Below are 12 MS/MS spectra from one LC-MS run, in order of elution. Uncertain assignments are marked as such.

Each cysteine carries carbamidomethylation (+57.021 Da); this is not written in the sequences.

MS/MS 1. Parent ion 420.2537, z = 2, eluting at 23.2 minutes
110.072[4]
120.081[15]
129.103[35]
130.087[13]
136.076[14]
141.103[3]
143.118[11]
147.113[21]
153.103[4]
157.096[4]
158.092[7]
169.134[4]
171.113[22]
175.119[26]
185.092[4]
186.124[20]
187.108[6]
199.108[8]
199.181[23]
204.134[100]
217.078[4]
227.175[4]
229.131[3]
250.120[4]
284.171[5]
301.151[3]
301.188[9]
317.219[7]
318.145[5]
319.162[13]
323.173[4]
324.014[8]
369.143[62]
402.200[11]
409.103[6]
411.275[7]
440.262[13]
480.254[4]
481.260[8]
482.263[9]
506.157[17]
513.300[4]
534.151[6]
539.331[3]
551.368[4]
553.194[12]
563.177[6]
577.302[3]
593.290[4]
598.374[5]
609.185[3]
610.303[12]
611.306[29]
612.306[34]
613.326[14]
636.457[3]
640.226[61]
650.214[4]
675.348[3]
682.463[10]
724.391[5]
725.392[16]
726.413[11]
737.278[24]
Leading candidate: ILDLTHK (prob. 0.90)
Fragment ions: 110.072 H immonium, 129.103 y1-H2O, 130.087 y1-NH3, 147.113 y1, 199.181 a2, 227.175 b2, 284.171 y2, 613.326 y5, 726.413 y6

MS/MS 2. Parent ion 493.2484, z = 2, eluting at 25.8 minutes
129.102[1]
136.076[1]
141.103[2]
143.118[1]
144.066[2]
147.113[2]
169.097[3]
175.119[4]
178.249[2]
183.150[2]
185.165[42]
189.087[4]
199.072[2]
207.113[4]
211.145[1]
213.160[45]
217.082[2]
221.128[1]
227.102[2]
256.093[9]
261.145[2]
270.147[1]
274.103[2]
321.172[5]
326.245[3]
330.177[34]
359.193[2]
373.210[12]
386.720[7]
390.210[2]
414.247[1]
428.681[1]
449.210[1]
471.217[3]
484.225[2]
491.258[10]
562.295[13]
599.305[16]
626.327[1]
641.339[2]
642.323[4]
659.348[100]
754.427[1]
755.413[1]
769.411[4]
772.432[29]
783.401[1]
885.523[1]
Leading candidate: DTGIPEPEK (prob. 0.90)
Fragment ions: 129.102 y1-H2O, 147.113 y1, 189.087 a2, 199.072 b2-H2O, 217.082 b2, 256.093 b3-H2O, 274.103 b3, 373.210 y3, 599.305 y5, 769.411 y7
Further peaks fit a co-eluting peptide: VILPATSQR (2+), giving 175.119 y1, 213.160 b2, 326.245 b3, 390.210 y3, 491.258 y4, 562.295 y5, 659.348 y6, 772.432 y7, 885.523 y8

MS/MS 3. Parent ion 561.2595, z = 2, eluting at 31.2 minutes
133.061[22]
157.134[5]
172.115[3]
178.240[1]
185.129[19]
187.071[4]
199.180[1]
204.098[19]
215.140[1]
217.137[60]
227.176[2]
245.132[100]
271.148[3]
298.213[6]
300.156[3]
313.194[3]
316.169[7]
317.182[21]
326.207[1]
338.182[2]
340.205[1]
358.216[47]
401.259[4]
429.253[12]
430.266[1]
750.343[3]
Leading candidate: ELEPEADYR (prob. 0.90)
Fragment ions: 215.140 a2, 338.182 y2, 750.343 y6

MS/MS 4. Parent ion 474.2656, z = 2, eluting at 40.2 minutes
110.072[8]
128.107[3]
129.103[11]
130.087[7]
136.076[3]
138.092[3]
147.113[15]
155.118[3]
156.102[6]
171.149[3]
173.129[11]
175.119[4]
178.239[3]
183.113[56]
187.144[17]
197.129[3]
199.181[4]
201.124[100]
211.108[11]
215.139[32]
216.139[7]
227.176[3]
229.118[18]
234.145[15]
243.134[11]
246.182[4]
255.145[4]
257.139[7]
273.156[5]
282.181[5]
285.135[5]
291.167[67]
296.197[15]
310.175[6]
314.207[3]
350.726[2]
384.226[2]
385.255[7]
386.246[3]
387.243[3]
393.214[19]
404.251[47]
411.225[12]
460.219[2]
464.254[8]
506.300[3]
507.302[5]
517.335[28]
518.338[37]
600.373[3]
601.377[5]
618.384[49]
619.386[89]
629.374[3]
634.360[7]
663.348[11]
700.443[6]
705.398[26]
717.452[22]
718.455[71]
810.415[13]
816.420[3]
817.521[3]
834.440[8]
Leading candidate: LEAGISMVK (prob. 0.90)
Fragment ions: 129.103 y1-H2O, 130.087 y1-NH3, 147.113 y1, 215.139 a2, 243.134 b2, 246.182 y2, 464.254 y4, 634.360 y6, 705.398 y7, 834.440 y8
Further peaks fit a co-eluting peptide: EVVTLIGSK (2+), giving 229.118 b2, 234.145 y2, 291.167 y3, 404.251 y4, 517.335 y5, 618.384 y6, 717.452 y7

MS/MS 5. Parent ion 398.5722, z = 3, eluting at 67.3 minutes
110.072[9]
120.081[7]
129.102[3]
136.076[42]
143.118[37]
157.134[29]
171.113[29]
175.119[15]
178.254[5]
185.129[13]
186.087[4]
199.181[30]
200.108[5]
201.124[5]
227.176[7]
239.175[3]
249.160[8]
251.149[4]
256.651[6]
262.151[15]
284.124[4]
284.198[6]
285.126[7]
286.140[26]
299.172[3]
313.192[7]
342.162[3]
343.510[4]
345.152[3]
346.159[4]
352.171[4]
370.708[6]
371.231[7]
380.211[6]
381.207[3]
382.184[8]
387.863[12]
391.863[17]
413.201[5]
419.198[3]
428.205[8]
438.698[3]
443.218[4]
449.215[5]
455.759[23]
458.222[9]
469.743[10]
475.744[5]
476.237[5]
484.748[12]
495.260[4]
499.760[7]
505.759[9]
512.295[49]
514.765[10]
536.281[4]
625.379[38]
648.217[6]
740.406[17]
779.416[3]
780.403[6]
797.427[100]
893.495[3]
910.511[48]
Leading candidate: VAILGDILHSR (prob. 0.99)
Fragment ions: 110.072 H immonium, 143.118 a2, 157.134 int. AI-CO, 171.113 b2, 175.119 y1, 185.129 int. AI, 199.181 int. IL-CO, 200.108 y3 2+, 227.176 int. IL, 251.149 int. LH, 256.651 y4 2+, 262.151 y2, 284.198 b3, 286.140 int. LGD, 313.192 y5 2+, 370.708 y6 2+, 382.184 y3-NH3, 455.759 y8 2+, 512.295 y4, 625.379 y5, 740.406 y6, 779.416 y7-H2O, 780.403 y7-NH3, 797.427 y7, 910.511 y8

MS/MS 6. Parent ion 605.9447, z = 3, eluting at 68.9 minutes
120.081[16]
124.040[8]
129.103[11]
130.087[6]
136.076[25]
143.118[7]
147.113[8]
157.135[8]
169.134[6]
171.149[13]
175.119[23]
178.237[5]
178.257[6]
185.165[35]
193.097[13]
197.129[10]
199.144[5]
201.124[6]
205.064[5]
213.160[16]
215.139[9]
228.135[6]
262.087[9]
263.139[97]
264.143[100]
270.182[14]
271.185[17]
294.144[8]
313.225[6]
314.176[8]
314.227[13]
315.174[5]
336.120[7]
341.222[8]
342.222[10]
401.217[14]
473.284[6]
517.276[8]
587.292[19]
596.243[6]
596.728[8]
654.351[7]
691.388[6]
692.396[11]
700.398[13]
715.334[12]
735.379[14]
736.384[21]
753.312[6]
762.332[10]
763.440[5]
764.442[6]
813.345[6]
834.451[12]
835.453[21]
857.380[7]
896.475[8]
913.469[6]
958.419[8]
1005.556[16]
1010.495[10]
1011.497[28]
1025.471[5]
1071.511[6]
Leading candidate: GYDVYFLTGSDEHGQK (prob. 0.90)
Fragment ions: 120.081 F immonium, 129.103 y1-H2O, 130.087 y1-NH3, 136.076 Y immonium, 147.113 y1, 193.097 a2, 336.120 b3, 762.332 b14-H2O 2+, 857.380 y8, 958.419 y9, 1071.511 y10

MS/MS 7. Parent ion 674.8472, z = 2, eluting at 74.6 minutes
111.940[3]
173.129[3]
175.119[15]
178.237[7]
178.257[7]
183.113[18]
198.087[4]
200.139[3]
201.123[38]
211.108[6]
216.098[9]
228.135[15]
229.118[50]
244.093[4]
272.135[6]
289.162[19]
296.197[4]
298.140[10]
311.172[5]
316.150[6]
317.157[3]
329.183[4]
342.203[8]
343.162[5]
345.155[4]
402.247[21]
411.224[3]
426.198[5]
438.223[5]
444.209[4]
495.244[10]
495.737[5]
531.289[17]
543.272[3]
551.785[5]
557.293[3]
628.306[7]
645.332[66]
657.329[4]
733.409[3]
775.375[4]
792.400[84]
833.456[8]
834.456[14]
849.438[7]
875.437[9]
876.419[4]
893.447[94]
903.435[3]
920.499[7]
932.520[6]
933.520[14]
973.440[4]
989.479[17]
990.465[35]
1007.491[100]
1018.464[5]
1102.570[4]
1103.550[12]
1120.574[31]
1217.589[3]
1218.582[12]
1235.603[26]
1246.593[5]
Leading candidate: LDLNTFNEINR (prob. 0.99)
Fragment ions: 175.119 y1, 198.087 int. NT-H2O, 200.139 int. LN-CO, 201.123 a2, 211.108 b2-H2O, 216.098 int. NT, 228.135 int. LN, 229.118 b2, 244.093 int. NE, 272.135 y2-NH3, 289.162 y2, 311.172 int. LNT-H2O, 329.183 int. LNT, 342.203 b3, 343.162 int. DLN, 402.247 y3, 438.223 y7-H2O 2+, 444.209 int. DLNT, 495.244 y8-H2O 2+, 495.737 y8-NH3 2+, 531.289 y4, 551.785 y9-H2O 2+, 557.293 b5, 628.306 y5-NH3, 645.332 y5, 775.375 y6-NH3, 792.400 y6, 875.437 y7-H2O, 876.419 y7-NH3, 893.447 y7, 989.479 y8-H2O, 990.465 y8-NH3, 1007.491 y8, 1102.570 y9-H2O, 1103.550 y9-NH3, 1120.574 y9, 1217.589 y10-H2O, 1218.582 y10-NH3, 1235.603 y10

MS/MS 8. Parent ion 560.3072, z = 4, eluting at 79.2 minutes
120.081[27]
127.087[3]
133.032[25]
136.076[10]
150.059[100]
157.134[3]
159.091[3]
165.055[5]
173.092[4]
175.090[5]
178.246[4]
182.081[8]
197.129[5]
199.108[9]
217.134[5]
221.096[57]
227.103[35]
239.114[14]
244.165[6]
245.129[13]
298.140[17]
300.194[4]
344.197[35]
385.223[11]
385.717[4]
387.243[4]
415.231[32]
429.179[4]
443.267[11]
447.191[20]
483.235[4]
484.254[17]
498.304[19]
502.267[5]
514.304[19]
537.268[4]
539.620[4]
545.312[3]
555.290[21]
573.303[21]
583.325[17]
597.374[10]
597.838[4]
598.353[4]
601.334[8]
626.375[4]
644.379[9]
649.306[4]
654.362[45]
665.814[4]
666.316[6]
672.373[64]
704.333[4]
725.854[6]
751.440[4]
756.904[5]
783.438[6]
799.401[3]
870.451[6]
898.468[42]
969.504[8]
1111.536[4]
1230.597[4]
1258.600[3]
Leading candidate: RDIIVEGFNSLGWHLEKPK (prob. 0.90)
Fragment ions: 120.081 F immonium, 159.091 W immonium, 244.165 y2, 385.223 b3, 498.304 b4, 545.312 y9-H2O 2+, 597.374 b5, 597.838 y10 2+, 751.440 y6, 756.904 y13 2+, 783.438 b7

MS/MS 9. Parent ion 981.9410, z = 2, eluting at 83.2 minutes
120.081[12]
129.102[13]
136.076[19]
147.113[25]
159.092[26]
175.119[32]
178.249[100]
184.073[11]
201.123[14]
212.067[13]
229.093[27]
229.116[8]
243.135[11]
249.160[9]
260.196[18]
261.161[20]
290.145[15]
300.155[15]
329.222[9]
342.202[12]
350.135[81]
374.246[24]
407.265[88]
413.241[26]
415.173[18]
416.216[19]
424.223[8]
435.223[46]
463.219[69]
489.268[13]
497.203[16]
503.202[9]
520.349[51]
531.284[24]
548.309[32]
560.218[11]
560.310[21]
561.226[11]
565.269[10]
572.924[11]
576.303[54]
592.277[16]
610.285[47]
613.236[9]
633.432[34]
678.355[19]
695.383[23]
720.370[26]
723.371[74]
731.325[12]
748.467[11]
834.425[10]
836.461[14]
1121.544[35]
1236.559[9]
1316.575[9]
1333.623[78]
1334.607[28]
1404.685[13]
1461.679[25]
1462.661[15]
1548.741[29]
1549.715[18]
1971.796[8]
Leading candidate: NNWSGAPDTWNGPYLDR (prob. 0.99)
Fragment ions: 136.076 Y immonium, 159.092 W immonium, 175.119 y1, 212.067 b2-NH3, 229.093 b2, 290.145 y2, 415.173 b3, 613.236 b6-NH3, 720.370 y6, 834.425 y7, 1121.544 y9, 1236.559 y10, 1316.575 y11-NH3, 1333.623 y11, 1461.679 y13

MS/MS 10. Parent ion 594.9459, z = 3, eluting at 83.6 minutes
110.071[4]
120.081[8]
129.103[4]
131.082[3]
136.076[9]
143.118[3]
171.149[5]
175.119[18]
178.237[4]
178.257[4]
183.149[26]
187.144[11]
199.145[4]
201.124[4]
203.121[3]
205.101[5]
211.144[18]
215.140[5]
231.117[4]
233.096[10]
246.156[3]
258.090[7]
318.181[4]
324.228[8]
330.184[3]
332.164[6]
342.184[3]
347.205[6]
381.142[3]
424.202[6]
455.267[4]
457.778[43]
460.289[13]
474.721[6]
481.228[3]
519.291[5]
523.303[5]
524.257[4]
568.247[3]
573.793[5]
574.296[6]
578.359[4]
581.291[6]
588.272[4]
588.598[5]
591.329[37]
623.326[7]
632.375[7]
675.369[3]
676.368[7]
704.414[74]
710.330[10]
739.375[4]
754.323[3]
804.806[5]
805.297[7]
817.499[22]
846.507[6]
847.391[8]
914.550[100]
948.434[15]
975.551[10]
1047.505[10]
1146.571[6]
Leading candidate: no peptide assigned
Some peaks fit a peptide that may have been co-isolated: GSMPILMLTAR (2+), giving 175.119 y1, 246.156 y2, 347.205 y3, 460.289 y4, 591.329 y5, 704.414 y6, 817.499 y7, 914.550 y8

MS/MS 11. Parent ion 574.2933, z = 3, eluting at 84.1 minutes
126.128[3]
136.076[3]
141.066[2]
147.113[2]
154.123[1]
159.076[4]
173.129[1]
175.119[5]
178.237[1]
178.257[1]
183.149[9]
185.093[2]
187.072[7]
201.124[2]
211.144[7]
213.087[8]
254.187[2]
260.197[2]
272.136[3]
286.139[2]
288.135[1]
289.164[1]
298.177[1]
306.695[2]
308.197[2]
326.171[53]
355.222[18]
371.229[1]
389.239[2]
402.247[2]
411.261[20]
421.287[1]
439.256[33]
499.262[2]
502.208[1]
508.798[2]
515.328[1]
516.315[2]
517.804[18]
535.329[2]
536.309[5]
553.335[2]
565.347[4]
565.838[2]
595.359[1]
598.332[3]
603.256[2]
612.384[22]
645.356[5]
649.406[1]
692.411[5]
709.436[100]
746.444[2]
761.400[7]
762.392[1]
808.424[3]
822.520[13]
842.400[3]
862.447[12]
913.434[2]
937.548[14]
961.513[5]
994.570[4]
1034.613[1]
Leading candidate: RDLGGVEDAYEEVLR (prob. 0.90)
Fragment ions: 136.076 Y immonium, 175.119 y1, 272.136 b2, 499.262 b5, 516.315 y4, 598.332 b6, 645.356 y5, 808.424 y6, 842.400 b8, 913.434 b9
Further peaks fit a co-eluting peptide: GEVTWWEIK (2+), giving 147.113 y1, 187.072 b2, 260.197 y2, 286.139 b3, 389.239 y3, 761.400 y5, 862.447 y6, 961.513 y7

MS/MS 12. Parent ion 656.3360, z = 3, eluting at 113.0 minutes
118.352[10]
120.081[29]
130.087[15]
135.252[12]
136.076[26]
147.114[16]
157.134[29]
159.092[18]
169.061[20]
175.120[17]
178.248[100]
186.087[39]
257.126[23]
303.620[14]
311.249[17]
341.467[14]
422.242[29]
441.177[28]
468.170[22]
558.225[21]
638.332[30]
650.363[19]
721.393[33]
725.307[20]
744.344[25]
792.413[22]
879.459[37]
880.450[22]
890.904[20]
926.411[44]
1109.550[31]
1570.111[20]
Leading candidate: none found

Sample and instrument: Sampled organism(s): Moorella thermoacetica ATCC 39073. Sample conditions: strain: ATCC 39073. The digestion used trypsin. Fragmentation: HCD; instrument: Orbitrap Fusion Lumos.